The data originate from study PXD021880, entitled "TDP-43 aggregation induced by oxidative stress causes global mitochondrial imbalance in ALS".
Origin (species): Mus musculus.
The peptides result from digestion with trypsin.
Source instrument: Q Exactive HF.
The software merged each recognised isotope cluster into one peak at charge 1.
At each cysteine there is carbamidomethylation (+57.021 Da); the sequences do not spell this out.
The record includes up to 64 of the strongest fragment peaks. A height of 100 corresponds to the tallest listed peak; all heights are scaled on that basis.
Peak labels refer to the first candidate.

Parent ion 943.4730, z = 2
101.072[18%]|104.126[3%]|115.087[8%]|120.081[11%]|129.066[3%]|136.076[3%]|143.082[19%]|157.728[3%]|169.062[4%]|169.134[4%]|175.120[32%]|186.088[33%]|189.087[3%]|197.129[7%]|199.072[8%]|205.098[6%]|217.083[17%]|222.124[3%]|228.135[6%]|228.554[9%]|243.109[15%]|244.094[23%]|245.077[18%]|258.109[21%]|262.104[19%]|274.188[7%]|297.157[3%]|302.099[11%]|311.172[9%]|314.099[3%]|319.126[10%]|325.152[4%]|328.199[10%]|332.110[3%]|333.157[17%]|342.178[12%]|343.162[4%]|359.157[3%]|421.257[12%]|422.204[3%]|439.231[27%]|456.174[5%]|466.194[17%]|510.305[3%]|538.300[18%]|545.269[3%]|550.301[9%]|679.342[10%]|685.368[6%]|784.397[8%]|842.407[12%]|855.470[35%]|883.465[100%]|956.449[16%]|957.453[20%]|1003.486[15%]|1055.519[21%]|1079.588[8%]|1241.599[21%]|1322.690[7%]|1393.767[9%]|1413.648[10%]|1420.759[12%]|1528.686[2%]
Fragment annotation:
- 262.104: y2
- 319.126: y3
- 466.194: y4
- 1003.486: y9
- 784.397: b6
- 883.465: b7
- 1079.588: b9
- 1420.759: b12
- 244.094: y2-H2O
- 245.077: y2-NH3
- 302.099: y3-NH3
- 855.470: a7
- 311.172: int(PVN)
- 333.157: int(FGQ)
- 342.178: int(VNQ)
- 439.231: int(PVNQ)
- 538.300: int(PVNQV)
- 685.368: int(PVNQVF)
- 101.072: immonium Q
- 120.081: immonium F
Sequences that fit: {"ERLEQQVPVNQVFGQD": "probable, 90%"}
Elemental formula: C81H128N24O28 | Calculated mass: 1884.9330 Da | Precursor mass error: -0.8 ppm | Share of listed intensity explained: 49% | Bonds covered: 6 of 15 | Precursor neutral mass: 1884.931 Da | Termini: one end was not made by the enzyme